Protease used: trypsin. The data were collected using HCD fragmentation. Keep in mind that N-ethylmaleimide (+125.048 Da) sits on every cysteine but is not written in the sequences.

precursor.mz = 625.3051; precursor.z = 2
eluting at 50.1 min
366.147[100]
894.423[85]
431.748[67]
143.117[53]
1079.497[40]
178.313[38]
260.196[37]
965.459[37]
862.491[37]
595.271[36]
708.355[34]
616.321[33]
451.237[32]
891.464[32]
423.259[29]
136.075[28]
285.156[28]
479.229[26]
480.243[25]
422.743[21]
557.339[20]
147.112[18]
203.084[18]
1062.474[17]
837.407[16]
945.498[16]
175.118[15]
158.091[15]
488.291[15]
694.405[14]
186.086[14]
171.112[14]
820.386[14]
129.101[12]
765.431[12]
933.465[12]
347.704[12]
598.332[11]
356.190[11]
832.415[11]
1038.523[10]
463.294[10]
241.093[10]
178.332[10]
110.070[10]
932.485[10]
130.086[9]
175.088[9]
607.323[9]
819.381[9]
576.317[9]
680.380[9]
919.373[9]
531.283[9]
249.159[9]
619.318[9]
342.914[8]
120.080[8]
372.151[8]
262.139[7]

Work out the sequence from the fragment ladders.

The precursor's neutral mass is 1248.596 Da, given m/z 625.3051 and charge 2+.

y ladder (C-terminus first), start = water + proton (19.018):
y1 147.112: +128.094 = K
y2 262.139: +115.027 = D
y4 480.243: +218.104 = a gap, perhaps A + F
y5 595.271: +115.028 = D
y6 708.355: +113.084 = L/I
y7 837.407: +129.052 = E
y8 894.423: +57.016 = G
y9 965.459: +71.036 = A
y10 1079.497: +114.038 = N
The gap from the last y ion to the whole peptide (MH+) is 170.11, which corresponds to a gap, perhaps A + V, or G + L/I

b series from the N-terminal end, starting value H+ (1.007):
b2 171.112: +170.105 = a gap, perhaps A + V, or G + L/I
b3 285.156: +114.044 = N
b4 356.190: +71.034 = A

Reading, N- to C-terminus: [170.105]NAGELD[218.104]DK (unresolved stretches are given as masses). Each L may be isoleucine.

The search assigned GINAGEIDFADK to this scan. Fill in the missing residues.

The gap of 170.105 is GI, calculated 170.106.
The gap of 218.104 is FA, calculated 218.106.
Total: 1248.599 Da calculated, 1248.596 Da from the precursor.

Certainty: 0.99
Fragment matches:
  120.080 Imm-F
  129.101 y1-H2O
  130.086 y1-NH3
  143.117 a2
  147.112 y1
  171.112 b2
  262.139 y2
  285.156 b3
  356.190 b4
  372.151 internal-NAGE
  480.243 y4
  595.271 y5
  708.355 y6
  819.381 y7-H2O
  820.386 y7-NH3
  837.407 y7
  894.423 y8
  965.459 y9
  1062.474 y10-NH3
  1079.497 y10